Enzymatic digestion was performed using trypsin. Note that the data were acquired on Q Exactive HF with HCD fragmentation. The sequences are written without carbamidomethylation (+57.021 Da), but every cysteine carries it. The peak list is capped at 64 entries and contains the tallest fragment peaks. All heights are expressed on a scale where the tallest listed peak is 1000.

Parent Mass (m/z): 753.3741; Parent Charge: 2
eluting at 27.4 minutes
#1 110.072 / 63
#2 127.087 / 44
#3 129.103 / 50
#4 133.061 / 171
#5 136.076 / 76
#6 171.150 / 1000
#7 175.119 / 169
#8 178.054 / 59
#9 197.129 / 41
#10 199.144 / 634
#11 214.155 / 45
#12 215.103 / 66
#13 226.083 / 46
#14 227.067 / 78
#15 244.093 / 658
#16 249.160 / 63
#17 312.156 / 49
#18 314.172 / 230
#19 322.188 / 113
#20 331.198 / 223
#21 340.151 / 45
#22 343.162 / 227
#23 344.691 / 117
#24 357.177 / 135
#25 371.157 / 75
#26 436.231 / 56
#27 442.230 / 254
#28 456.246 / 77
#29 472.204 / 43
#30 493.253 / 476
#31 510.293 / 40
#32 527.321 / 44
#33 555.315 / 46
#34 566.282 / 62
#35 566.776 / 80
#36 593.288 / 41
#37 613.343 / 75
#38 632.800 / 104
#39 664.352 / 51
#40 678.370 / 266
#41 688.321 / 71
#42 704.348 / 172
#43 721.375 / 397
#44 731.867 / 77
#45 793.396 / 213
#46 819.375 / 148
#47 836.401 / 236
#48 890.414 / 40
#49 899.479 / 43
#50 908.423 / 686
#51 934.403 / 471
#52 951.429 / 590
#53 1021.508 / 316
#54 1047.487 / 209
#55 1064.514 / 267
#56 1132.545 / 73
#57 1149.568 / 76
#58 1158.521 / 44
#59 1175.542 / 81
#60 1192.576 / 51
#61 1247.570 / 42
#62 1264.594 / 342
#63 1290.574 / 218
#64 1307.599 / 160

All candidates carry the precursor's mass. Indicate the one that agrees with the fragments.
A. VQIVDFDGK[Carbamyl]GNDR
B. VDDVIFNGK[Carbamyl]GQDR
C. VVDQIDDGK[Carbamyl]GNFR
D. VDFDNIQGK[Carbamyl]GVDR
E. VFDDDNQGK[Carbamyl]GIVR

Chosen: C (VVDQIDDGK[Carbamyl]GNFR). Ion matches (b and y): 3 for A, 2 for B, 15 for C, 2 for D and 1 for E.

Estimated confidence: 90%
Fragment annotation: a2 = 171.150, y1 = 175.119, b2 = 199.144, internal VD = 215.103, internal DQ = 244.093, b3 = 314.172, y2 = 322.188, internal VDQ = 343.162, internal DQI = 357.177, y3 = 436.231, b4 = 442.230, internal VDQI = 456.246, internal DQID = 472.204, y4 = 493.253, a5 = 527.321, b5 = 555.315, y5 = 664.352, y6-NH3 = 704.348, y6 = 721.375, y7-NH3 = 819.375, y7 = 836.401, y8-NH3 = 934.403, y8 = 951.429, y9-NH3 = 1047.487, y9 = 1064.514, y10-NH3 = 1175.542, y10 = 1192.576, y11-NH3 = 1290.574, y11 = 1307.599